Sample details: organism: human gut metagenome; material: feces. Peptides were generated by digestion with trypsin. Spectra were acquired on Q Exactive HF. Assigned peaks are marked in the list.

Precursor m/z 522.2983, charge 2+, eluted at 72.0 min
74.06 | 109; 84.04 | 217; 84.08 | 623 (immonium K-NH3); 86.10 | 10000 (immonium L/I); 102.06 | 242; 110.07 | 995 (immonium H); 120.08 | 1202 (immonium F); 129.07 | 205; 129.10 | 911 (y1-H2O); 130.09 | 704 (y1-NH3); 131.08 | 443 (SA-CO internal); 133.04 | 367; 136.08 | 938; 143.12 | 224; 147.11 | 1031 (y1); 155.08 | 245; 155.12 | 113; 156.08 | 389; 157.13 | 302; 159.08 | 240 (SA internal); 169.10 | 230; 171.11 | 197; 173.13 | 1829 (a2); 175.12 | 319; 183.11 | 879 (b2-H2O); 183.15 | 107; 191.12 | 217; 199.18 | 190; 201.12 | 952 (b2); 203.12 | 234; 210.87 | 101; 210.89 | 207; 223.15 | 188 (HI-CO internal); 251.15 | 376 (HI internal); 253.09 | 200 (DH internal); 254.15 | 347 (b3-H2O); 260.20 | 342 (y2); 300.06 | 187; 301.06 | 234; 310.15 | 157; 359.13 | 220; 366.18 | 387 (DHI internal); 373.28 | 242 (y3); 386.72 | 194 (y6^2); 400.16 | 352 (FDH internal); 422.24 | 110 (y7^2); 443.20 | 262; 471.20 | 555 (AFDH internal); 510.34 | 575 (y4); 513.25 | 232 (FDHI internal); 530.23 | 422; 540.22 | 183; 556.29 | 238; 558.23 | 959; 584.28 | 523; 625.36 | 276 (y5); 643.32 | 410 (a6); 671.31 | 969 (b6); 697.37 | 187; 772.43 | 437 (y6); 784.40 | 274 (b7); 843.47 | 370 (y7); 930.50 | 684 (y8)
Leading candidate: ISAFDHILK
ID confidence: confident
Error: +0.9 ppm; Backbone bonds with an ion: 8 of 8; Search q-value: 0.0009; Observed mass: 1042.582 Da; Order not fixed by the main ion series: none